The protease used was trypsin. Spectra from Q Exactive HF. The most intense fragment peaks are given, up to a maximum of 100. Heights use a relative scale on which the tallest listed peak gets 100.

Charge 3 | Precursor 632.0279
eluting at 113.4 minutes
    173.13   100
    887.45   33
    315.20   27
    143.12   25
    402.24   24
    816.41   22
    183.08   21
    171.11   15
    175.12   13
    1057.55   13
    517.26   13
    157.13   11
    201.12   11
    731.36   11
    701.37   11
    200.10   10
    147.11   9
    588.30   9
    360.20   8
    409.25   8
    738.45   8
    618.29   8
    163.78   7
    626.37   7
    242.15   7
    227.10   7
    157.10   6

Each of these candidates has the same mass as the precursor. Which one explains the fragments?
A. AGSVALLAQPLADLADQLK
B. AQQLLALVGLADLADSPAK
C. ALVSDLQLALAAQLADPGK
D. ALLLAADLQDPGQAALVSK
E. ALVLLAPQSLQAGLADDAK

Best fit: B
b and y ion matches: 1 for A, 10 for B, 1 for C, 1 for D and 1 for E.

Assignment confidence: 0.99
Peak identities: {"147.11": "y(1)", "315.20": "y(3)", "402.24": "y(4)", "517.26": "y(5)", "588.30": "y(6)", "816.41": "y(8)", "887.45": "y(9)", "1057.55": "y(11)", "200.10": "b(2)", "738.45": "b(7)", "201.12": "y(2)-17", "183.08": "b(2)-17", "143.12": "GL-28 internal", "157.10": "VG internal", "171.11": "GL internal", "242.15": "QL internal"}